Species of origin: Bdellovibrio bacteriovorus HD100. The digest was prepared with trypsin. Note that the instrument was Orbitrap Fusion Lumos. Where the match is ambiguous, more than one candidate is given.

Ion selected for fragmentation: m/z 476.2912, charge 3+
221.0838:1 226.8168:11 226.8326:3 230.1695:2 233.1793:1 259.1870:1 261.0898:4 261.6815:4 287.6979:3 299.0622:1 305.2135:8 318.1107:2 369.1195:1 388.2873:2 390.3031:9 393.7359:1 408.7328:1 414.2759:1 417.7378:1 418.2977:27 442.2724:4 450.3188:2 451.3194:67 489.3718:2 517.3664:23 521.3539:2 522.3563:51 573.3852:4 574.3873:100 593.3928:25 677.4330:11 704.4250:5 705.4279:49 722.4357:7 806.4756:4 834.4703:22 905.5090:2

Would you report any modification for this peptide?
Yes. Present: a TMTpro tag on the N-terminus and a TMTpro tag on K8.

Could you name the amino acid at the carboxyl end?
Lysine, symbol K.

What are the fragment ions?
261.09 (ME internal); 261.68 (y2 2+); 305.21 (whole tag); 318.11 (GME internal); 390.30 (a1); 418.30 (b1); 451.32 (y1); 489.37 (a2); 517.37 (b2); 522.36 (y2); 574.39 (b3); 593.39 (y3); 677.43 (a4); 704.43 (y4-H2O); 705.43 (b4); 722.44 (y4); 806.48 (a5); 834.47 (b5); 905.51 (b6)

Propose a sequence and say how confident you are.
(tmtpro)-LVGMEAAK(tmtpro)
Certainty: 0.99

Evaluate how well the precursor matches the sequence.
Calc. m/z 476.2910, error +0.5 ppm.

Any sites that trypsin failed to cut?
Missed sites: 0.

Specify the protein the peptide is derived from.
Large ribosomal subunit protein uL18 (rplR, Q6MJ28), residues 77 to 84.

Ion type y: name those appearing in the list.
y1, y2, y3 and y4.